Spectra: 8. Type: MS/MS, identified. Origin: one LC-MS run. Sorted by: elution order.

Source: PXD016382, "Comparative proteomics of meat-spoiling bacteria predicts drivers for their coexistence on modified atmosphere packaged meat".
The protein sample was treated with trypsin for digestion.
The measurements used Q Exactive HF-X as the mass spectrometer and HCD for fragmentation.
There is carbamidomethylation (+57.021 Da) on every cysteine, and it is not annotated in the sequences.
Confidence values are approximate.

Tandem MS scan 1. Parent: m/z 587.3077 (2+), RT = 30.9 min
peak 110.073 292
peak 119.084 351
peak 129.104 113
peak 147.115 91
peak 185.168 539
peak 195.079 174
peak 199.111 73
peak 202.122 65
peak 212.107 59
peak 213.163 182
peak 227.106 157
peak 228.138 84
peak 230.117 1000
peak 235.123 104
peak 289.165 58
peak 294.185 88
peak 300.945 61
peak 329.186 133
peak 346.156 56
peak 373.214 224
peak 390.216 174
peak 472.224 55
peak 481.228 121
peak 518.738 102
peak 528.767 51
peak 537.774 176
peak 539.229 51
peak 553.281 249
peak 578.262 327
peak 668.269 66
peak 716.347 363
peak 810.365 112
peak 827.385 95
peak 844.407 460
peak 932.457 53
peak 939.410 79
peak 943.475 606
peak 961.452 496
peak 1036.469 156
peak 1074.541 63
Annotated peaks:
147.115 → y1
294.185 → y2
961.452 → y8
481.228 → y8^2
1074.541 → y9
537.774 → y9^2
213.163 → b2
129.104 → y1-H2O
472.224 → y8-H2O^2
528.767 → y9-H2O^2
185.168 → a2
110.073 → immonium H
Leading candidate: VLGTDQHEFK - very likely, 90%
Modified residues: none; Precursor mass error: +15.5 ppm; Matched intensity: 29%; Backbone bonds with an ion: 4 of 9; Protein: Glycerol kinase (glpK, A0A1D2L4W1)
Probable co-eluting peptide: TQVQYYGTGR, 2+, precursor 586.80. Ions: b2 230.117, b3 329.186, y4 390.216, y5 553.281, y6 716.347, y7 844.407, y8 943.475

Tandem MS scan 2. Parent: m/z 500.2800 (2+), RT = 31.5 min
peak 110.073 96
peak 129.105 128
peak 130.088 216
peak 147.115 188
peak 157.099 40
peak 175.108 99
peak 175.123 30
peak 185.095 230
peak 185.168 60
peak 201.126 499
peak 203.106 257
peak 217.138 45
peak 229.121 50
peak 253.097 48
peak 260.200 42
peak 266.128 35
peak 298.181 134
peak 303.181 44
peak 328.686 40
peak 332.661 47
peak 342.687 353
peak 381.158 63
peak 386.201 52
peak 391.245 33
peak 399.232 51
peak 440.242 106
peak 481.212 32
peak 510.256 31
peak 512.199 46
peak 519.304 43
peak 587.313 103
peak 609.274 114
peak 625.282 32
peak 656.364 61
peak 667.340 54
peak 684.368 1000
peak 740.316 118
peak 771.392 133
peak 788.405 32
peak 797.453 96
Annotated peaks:
175.123 → y1
303.181 → y2
440.242 → y3
587.313 → y4
684.368 → y5
342.687 → y5^2
797.453 → y6
399.232 → y6^2
203.106 → b2
667.340 → y5-NH3
185.095 → b2-H2O
298.181 → b3-H2O
175.108 → a2
266.128 → internal-HQ
510.256 → internal-PFHQ
110.073 → immonium H
Leading candidate: TTIPFHQR - near certain, 99%
Modified residues: none; Precursor mass error: +15.7 ppm; Matched intensity: 56%; Backbone bonds with an ion: 6 of 7; Protein: Biotin carboxylase (accC, A0A2X0Q9Z0)
Probable co-eluting peptide: DIDHQMIK, 2+, precursor 500.26. Ions: y1 147.115, b2 229.121, y2 260.200, y3 391.245, b4 481.212, y4 519.304, b5 609.274, y5 656.364, b6 740.316, y6 771.392

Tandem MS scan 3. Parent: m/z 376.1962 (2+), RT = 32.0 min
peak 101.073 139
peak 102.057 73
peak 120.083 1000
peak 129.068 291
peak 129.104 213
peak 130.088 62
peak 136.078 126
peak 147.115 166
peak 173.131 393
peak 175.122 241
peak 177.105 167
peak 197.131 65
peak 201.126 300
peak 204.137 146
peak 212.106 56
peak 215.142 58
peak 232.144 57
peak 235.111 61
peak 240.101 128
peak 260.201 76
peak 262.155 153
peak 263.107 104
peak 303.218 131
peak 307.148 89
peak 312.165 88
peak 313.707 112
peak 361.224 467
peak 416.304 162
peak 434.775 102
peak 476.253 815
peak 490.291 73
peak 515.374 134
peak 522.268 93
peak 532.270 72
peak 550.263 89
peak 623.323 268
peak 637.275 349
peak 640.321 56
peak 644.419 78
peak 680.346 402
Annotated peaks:
175.122 → y1
262.155 → y2
361.224 → y3
476.253 → y4
623.323 → y5
312.165 → y5^2
680.346 → y6
129.068 → b2
101.073 → a2
235.111 → internal-FD-CO
263.107 → internal-FD
120.083 → immonium F
Leading candidate: AGFDVSR - near certain, 99%
Modified residues: none; Precursor mass error: +15.7 ppm; Matched intensity: 53%; Backbone bonds with an ion: 6 of 6; Protein: Arginine--tRNA ligase (argS, A0A2X0RJB0)

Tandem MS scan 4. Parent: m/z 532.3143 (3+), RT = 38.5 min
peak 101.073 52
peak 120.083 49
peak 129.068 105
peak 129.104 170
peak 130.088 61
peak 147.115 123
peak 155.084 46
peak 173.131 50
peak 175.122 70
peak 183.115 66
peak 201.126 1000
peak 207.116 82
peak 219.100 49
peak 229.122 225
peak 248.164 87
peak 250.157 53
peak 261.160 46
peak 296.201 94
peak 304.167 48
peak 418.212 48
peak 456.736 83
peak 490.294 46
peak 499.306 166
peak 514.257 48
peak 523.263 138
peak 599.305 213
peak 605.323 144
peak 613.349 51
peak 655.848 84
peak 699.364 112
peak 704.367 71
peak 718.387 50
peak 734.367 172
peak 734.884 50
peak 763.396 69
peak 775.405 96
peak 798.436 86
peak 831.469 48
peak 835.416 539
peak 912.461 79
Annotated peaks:
175.122 → y1
499.306 → y4
250.157 → y4^2
613.349 → y5
798.436 → y8
101.073 → immonium Q
Leading candidate: KILINSQGGANPLNR - very likely, 90%
Modified residues: none; Precursor mass error: +16.3 ppm; Matched intensity: 10%; Backbone bonds with an ion: 4 of 14; Protein: DNA polymerase III PolC-type (polC, A0A1D2JQL0)
Probable co-eluting peptide: DLTEDELTK, 2+, precursor 532.27. Ions: y1 147.115, b2 229.122, y2 248.164, y4 490.294, y5 605.323, y6 734.367, y7 835.416

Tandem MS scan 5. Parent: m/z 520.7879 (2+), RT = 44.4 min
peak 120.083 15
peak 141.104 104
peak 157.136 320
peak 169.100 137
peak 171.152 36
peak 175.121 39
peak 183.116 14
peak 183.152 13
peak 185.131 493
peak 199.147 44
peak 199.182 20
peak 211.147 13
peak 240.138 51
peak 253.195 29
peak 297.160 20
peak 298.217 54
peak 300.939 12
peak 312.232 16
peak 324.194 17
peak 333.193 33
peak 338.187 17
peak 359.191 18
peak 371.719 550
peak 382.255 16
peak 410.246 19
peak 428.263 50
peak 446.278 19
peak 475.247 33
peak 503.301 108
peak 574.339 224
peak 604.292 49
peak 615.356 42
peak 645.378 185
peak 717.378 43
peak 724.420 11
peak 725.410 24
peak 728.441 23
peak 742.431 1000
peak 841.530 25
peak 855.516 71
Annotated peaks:
175.121 → y1
338.187 → y2
475.247 → y3
604.292 → y4
717.378 → y5
359.191 → y5^2
324.194 → b3
183.116 → a2
Leading candidate: [Gln->pyro-Glu]-QVILEHYR - very likely, 90%
Modified residues: cyclisation to pyroglutamate on the N-terminus; Precursor mass error: +15.5 ppm; Matched intensity: 6%; Backbone bonds with an ion: 5 of 7; Protein: Iron-sulfur cluster assembly sulfur-transfer protein (Zn(2+)-dependent) (sufU, A0A1D2LW02)
Probable co-eluting peptide: AIIPAAGLGTR, 2+, precursor 520.32. Ions: b2 185.131, b3 298.217, y3 333.193, y4 446.278, y5 503.301, y6 574.339, y7 645.378, y8 742.431, y9 855.516

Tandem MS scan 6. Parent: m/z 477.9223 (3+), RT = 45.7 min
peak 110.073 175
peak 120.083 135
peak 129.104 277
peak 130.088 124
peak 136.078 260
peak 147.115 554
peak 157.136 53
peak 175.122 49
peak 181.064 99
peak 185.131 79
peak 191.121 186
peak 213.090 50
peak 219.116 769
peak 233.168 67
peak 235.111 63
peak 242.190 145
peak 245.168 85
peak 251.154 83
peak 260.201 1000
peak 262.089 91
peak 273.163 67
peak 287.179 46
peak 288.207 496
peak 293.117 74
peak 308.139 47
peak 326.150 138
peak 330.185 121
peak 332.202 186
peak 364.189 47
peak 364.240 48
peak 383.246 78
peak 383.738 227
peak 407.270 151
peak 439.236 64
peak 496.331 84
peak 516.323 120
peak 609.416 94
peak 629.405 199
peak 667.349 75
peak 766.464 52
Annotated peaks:
147.115 → y1
383.246 → y3
496.331 → y4
609.416 → y5
262.089 → b2
129.104 → y1-H2O
130.088 → y1-NH3
364.240 → internal-LIH
110.073 → immonium H
136.078 → immonium Y
Leading candidate: NM[Oxidation]PDYSVLIHVK - very likely, 90%
Modified residues: oxidation on M2; Precursor mass error: +15.5 ppm; Matched intensity: 26%; Backbone bonds with an ion: 5 of 11; Protein: acylphosphatase (acyP, A0A1D2LZE8)

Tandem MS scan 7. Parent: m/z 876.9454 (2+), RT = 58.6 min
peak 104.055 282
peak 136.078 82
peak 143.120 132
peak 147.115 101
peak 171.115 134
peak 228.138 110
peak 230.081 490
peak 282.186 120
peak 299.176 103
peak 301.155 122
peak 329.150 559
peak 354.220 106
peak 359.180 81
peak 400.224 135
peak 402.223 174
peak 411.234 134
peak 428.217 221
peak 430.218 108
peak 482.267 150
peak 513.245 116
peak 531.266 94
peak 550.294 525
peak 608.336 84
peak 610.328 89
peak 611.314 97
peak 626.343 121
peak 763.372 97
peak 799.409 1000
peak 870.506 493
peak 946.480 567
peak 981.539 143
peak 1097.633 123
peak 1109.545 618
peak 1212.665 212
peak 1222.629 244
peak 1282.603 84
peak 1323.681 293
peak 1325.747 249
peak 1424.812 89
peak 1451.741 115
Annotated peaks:
147.115 → y1
411.234 → y3
482.267 → y4
799.409 → y7
946.480 → y8
1109.545 → y9
1222.629 → y10
1323.681 → y11
1451.741 → y13
171.115 → b2
359.180 → b4
430.218 → b5
531.266 → b6
626.343 → b7-H2O
143.120 → a2
402.223 → a5
104.055 → immonium M
136.078 → immonium Y
Leading candidate: GLMGATLYFPGYATYK - very likely, 90%
Modified residues: none; Precursor mass error: +9.7 ppm; Matched intensity: 50%; Backbone bonds with an ion: 11 of 15

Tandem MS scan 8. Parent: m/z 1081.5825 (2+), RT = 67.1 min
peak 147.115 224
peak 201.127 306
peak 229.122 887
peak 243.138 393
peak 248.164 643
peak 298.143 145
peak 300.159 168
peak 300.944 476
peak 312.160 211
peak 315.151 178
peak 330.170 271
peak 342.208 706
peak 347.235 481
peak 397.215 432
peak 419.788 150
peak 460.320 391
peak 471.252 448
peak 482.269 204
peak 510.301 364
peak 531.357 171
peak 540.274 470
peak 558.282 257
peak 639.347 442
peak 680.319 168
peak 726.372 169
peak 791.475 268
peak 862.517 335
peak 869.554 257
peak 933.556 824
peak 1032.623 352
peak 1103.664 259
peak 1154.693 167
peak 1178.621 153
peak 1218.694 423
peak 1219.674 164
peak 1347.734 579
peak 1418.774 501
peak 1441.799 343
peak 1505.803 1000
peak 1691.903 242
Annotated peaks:
147.115 → y1
248.164 → y2
347.235 → y3
460.320 → y4
531.357 → y5
791.475 → y7
862.517 → y8
933.556 → y9
1032.623 → y10
1103.664 → y11
1218.694 → y12
1347.734 → y13
1418.774 → y14
1505.803 → y15
1691.903 → y17
229.122 → b2
342.208 → b3
471.252 → b4
558.282 → b5
869.554 → y9-CH4SO
1154.693 → y12-CH4SO
1441.799 → y15-CH4SO
540.274 → b5-H2O
639.347 → b6-H2O
726.372 → b7-H2O
201.127 → a2
243.138 → internal-LE
312.160 → internal-LES-H2O
330.170 → internal-LES
Leading candidate: DLLESVSAEDAVAAM[Oxidation]LALVTK - near certain, 99%
Modified residues: oxidation on M15; Precursor mass error: +14.6 ppm; Matched intensity: 82%; Backbone bonds with an ion: 18 of 20; Protein: DEAD-box ATP-dependent RNA helicase CshA (cshA, A0A2X0QDV6)